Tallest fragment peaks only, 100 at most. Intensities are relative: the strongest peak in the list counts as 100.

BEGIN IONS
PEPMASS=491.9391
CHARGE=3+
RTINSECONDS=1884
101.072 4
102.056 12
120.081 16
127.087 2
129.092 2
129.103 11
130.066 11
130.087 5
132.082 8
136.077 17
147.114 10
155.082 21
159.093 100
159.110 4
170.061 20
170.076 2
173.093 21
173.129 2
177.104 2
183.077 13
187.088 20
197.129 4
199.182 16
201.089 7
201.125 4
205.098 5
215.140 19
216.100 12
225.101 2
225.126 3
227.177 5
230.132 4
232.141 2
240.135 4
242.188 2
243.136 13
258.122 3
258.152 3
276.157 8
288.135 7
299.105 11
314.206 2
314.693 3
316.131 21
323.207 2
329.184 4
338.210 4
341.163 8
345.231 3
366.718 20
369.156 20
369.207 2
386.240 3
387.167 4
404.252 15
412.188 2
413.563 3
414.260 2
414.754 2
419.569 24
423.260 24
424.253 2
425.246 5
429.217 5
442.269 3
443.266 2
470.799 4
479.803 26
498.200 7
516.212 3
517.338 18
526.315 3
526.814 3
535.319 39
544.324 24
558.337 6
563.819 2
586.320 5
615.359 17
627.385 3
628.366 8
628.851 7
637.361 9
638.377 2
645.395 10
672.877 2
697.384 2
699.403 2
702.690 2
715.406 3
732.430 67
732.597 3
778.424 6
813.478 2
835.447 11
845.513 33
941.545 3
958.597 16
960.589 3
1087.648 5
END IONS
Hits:
  EAWELLSQIKEK [0.99]
Precursor error: +5.4 ppm | Matched intensity: 70% | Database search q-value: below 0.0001 | Protein: Chemotaxis protein CheV (C3Y92_12325, A0A4P6HLS9) | Protein positions: 224-235 | Observed mass: 1472.795 Da | Order taken from the database: none
Assignments: 101.072 is imm Q, 102.056 is a1, 129.103 is y1-H2O, 130.087 is y1-NH3, 147.114 is y1, 159.093 is imm W, 173.093 is a2, 173.129 is internal LS-CO, 183.077 is b2-H2O, 199.182 is internal LL-CO, 201.089 is b2, 201.125 is internal LS, 215.140 is internal EL-CO, 216.100 is internal SQ, 225.126 is internal EL-H2O, 227.177 is internal LL, 242.188 is internal IK, 243.136 is internal EL, 276.157 is y2, 288.135 is internal WE-CO, 316.131 is internal WE, 329.184 is internal LSQ, 366.718 is y6²⁺, 369.156 is b3-H2O, 386.240 is y3-H2O, 387.167 is b3, 404.252 is y3, 423.260 is y7²⁺, 425.246 is y10³⁺, 429.217 is internal WEL, 442.269 is internal LLSQ, 470.799 is y8-H2O²⁺, 479.803 is y8²⁺, 498.200 is b4-H2O, 516.212 is b4, 517.338 is y4, 535.319 is y9-H2O²⁺, 544.324 is y9²⁺, 627.385 is y5-H2O, 628.366 is y5-NH3, 628.851 is y10-NH3²⁺, 637.361 is y10²⁺, 645.395 is y5, 672.877 is y11²⁺, 715.406 is y6-NH3, 732.430 is y6, 845.513 is y7, 958.597 is y8, 1087.648 is y9

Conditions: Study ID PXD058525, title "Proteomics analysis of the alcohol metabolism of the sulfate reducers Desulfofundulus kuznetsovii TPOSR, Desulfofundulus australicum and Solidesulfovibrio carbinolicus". Sample details: material: cells; genotype: wild type; treatment: electron donor: methanol; dose: 20 mM; medium: sulfate basal medium with cobalt and vitamin B12; time: mid-exponential phase. Proteins were subjected to digestion with trypsin. Mass spectrometer: Orbitrap Exploris 480. Fragmentation method: HCD.